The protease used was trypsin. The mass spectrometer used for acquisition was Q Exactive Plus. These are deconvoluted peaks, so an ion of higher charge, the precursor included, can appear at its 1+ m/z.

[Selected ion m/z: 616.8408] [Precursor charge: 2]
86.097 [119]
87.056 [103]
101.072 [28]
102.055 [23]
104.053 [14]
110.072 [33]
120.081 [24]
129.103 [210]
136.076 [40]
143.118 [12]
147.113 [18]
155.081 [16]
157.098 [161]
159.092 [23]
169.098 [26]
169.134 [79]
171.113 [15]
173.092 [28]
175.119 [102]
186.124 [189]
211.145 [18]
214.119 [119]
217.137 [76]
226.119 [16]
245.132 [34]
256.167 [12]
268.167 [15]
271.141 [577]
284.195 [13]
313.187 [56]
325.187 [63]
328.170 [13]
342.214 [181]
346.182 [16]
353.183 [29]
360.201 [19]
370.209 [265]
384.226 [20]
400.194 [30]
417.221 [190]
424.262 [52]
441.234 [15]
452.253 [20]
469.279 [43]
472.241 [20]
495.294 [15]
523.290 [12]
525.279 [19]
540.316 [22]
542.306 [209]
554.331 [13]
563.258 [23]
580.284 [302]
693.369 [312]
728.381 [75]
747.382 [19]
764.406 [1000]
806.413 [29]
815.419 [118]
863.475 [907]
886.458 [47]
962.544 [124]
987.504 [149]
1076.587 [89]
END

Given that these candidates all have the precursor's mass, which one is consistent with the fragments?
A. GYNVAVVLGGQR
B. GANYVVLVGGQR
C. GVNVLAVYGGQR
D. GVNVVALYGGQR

The answer is D. Matches among the b and y ions: 3 for A, 3 for B, 11 for C and 14 for D.

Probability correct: 99%
Annotated peaks: 175.12 -> y1; 360.20 -> y3; 417.22 -> y4; 580.28 -> y5; 693.37 -> y6; 764.41 -> y7; 863.48 -> y8; 962.54 -> y9; 1076.59 -> y10; 157.10 -> b2; 271.14 -> b3; 370.21 -> b4; 469.28 -> b5; 540.32 -> b6; 400.19 -> y4-NH3; 563.26 -> y5-NH3; 747.38 -> y7-NH3; 353.18 -> b4-NH3; 452.25 -> b5-NH3; 523.29 -> b6-NH3; 129.10 -> a2; 342.21 -> a4; 143.12 -> int VA-CO; 171.11 -> int VA; 186.12 -> int VN-CO; 214.12 -> int VN; 284.20 -> int VAL; 313.19 -> int VNV; 384.23 -> int NVVA; 86.10 -> imm(L/I); 87.06 -> imm(N); 101.07 -> imm(Q); 136.08 -> imm(Y)